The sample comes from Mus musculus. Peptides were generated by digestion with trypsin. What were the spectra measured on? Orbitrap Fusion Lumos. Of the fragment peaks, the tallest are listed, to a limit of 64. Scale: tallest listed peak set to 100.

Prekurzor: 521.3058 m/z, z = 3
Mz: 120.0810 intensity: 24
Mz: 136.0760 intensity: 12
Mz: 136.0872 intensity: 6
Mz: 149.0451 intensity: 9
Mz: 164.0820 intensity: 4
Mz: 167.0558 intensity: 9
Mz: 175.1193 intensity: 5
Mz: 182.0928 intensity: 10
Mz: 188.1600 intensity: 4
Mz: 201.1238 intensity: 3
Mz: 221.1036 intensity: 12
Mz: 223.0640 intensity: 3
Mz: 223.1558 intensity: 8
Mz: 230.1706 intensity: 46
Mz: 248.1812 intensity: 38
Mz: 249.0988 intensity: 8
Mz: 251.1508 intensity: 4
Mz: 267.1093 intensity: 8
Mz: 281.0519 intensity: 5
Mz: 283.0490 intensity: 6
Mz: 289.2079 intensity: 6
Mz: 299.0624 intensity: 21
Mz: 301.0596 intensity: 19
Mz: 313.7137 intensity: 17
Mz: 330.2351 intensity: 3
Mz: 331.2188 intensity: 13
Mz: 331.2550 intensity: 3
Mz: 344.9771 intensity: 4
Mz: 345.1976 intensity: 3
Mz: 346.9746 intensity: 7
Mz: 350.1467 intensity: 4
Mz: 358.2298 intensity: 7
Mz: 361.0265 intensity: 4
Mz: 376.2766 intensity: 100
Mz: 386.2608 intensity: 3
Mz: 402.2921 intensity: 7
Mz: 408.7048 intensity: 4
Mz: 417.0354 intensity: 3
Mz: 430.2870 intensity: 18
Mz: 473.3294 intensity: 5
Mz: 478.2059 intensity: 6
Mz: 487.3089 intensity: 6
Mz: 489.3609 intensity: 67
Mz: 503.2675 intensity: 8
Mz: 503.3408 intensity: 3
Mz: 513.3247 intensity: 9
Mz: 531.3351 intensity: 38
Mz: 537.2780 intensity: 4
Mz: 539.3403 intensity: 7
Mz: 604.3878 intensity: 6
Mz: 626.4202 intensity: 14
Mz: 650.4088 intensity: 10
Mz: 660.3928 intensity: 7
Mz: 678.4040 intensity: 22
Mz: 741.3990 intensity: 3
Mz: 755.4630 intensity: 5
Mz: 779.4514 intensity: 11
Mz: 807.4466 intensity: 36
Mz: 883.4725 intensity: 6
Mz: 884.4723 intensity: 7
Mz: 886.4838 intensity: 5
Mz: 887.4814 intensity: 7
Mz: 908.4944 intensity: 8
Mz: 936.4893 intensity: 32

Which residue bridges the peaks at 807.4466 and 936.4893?
A difference of 129.0427 is observed; it matches glutamate (E), residue mass 129.0426.

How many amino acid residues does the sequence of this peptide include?
9 residues long.

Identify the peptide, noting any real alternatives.
(tmt)-TVTFEEHIK(tmt) - 0.99

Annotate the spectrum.
y1 +K(tmt): 376.2766
y2 +I: 489.3609
y3 +H: 626.4202
y3^2: 313.7137
y4 +E: 755.4630
b1 +(tmt)-T: 331.2188
b2 +V: 430.2870
b3 +T: 531.3351
b4 +F: 678.4040
b5 +E: 807.4466
b6 +E: 936.4893
b7^2 +H: 537.2780
b3-H2O: 513.3247
b4-H2O: 660.3928
a2: 402.2921
a3: 503.3408
a4: 650.4088
a5: 779.4514
a6: 908.4944
int VT: 201.1238
int HI-CO: 223.1558
int EH-H2O: 249.0988
int HI: 251.1508
int EH: 267.1093
imm F: 120.0810
whole tag: 230.1706

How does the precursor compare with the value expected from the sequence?
theoretical_mz=521.3045; error=+2.5 ppm.

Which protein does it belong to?
Inositol 1,4,5-trisphosphate-gated calcium channel ITPR1 (Itpr1, P11881), residues 2624 to 2632.